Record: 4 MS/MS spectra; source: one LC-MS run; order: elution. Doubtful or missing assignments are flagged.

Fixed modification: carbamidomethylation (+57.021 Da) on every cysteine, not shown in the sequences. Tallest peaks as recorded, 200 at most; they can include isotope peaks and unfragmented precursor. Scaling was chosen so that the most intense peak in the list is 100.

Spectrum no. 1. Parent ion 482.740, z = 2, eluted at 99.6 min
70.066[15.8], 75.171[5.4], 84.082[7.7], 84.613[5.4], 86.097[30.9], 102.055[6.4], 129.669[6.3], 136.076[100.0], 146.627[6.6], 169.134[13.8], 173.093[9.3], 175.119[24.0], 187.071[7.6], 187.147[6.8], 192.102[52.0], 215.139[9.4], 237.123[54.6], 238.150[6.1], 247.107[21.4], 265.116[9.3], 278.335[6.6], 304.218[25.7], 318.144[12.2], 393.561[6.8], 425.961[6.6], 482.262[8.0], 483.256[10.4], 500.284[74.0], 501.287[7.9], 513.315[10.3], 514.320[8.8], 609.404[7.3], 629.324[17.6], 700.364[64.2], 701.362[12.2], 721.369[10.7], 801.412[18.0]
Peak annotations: {"70.066": "Imm-P", "102.055": "Imm-E", "136.076": "Imm-Y", "173.093": "int. TA", "175.119": "y1", "237.123": "a2", "247.107": "b2-H2O", "265.116": "b2", "318.144": "b3-H2O", "500.284": "y4", "501.287": "y4 isotope", "629.324": "y5", "700.364": "y6", "701.362": "y6 isotope", "801.412": "y7"}
Putative peptide: YTAEPVER
Reliability: secure, 99%
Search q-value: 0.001
Organism: Stylophora pistillata

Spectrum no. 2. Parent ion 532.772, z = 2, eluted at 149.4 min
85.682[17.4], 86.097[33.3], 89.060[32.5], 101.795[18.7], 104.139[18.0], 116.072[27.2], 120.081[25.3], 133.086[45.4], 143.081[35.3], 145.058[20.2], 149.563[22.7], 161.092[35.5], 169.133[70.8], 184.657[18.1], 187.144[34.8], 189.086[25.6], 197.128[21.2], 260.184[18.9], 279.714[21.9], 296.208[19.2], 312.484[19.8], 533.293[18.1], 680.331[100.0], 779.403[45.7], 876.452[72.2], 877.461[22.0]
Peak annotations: {"120.081": "Imm-F", "161.092": "a2", "189.086": "b2", "680.331": "y5", "779.403": "y6", "876.452": "y7", "877.461": "y7 isotope"}
Putative peptide: STPVQETFR
Reliability: favoured, 70%

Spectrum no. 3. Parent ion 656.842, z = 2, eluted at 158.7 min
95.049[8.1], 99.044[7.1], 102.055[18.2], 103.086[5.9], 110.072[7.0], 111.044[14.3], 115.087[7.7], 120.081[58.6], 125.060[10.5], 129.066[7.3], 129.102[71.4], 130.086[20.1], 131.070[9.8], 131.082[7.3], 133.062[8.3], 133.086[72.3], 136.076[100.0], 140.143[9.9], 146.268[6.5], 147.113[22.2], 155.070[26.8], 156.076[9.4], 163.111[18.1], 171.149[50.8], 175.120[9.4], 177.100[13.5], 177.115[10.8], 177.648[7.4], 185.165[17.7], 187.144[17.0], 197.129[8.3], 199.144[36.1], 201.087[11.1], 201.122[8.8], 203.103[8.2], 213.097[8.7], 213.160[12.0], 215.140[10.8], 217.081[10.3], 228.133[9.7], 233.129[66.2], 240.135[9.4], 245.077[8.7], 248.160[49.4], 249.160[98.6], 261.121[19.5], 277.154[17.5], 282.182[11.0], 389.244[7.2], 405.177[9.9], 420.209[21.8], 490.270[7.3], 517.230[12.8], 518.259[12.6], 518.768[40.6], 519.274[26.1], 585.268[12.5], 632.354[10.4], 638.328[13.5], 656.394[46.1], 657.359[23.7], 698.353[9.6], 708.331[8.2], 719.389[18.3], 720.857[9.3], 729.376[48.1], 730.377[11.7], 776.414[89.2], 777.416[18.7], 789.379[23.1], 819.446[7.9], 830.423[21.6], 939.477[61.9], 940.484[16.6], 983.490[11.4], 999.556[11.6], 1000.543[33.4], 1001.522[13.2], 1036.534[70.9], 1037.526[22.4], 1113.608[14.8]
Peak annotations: {"129.102": "y1-H2O", "130.086": "y1-NH3", "136.076": "Imm-Y", "147.113": "y1", "248.160": "y2", "249.160": "a2", "277.154": "b2", "405.177": "int. PYGS", "420.209": "y4", "518.259": "int. PYGSL", "518.768": "y10++", "519.274": "y10++ isotope", "632.354": "y6", "719.389": "y7", "776.414": "y8", "777.416": "y8 isotope", "939.477": "y9", "940.484": "y9 isotope", "1036.534": "y10"}
Putative peptide: LYPYGSLVGDTK
Reliability: secure, 99%
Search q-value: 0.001
Organism: Stylophora pistillata

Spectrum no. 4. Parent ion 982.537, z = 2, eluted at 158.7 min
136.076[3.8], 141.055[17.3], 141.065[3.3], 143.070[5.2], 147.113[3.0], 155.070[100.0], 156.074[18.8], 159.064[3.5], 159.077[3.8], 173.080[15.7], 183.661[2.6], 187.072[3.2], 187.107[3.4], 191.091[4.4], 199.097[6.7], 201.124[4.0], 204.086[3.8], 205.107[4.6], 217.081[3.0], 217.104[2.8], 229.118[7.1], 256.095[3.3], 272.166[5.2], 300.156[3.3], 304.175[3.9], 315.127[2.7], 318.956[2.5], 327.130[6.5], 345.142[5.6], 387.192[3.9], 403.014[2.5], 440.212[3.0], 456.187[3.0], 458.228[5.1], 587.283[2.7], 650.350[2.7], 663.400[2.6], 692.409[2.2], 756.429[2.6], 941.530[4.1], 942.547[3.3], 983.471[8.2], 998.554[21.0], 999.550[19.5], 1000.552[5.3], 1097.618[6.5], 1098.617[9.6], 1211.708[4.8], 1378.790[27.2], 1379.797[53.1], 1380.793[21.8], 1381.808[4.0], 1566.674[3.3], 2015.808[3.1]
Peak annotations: {"141.065": "b2-H2O", "147.113": "y1", "159.077": "b2", "272.166": "b3", "300.156": "int. AID", "387.192": "b4", "440.212": "b5-H2O", "458.228": "b5", "941.530": "y9", "998.554": "y10", "999.550": "y10 isotope", "1000.552": "y10 2nd isotope", "1097.618": "y11", "1378.790": "y14"}
Putative peptide: SAIDAQPALVGGPVLEDALK
Reliability: probable, 90%
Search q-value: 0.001
Organism: Stylophora pistillata

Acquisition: Taxon: Stylophora pistillata. The study tested four post-extraction purification protocols for proteins from cleaned, acid-decalcified coral skeleton (two centrifugal ultrafiltration protocols and two acetone precipitation protocols). The aim was to define a comprehensive skeletal proteome. Water-soluble and water-insoluble organic matrix fractions were analysed separately for each protocol, all from one colony. Proteolytic enzyme: trypsin. The peptides were measured on Orbitrap Fusion Lumos.